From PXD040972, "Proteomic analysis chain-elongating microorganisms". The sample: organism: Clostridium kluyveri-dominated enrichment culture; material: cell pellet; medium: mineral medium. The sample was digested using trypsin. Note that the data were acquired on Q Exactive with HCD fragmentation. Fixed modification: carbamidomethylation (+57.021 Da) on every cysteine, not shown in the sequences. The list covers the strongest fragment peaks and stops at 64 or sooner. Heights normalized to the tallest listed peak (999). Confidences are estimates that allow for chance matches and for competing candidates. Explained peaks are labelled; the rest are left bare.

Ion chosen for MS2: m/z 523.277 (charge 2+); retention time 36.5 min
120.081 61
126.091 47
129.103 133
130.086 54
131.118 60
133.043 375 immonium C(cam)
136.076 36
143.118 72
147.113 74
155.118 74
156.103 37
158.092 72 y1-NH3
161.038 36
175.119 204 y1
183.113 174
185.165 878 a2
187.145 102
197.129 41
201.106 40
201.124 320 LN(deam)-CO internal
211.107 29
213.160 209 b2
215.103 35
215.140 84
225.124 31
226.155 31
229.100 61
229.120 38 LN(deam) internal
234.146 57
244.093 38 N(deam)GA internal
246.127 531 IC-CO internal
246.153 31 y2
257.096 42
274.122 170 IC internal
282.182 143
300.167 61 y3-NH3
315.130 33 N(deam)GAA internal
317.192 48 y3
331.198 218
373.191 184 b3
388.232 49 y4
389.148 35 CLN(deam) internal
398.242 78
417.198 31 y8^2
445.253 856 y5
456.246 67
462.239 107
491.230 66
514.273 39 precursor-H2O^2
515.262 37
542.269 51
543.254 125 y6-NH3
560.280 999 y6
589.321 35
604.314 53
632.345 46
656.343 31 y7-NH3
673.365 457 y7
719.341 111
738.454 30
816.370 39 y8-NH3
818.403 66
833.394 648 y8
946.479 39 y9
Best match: VICLN(deam)GAAAR (0.99)
PTMs: deamidation on N5
Chemical formula: C43H76N14O14S
Calculated mass: 1044.5386 Da
Observed mass: 1044.539 Da
Order not fixed by the main ion series: none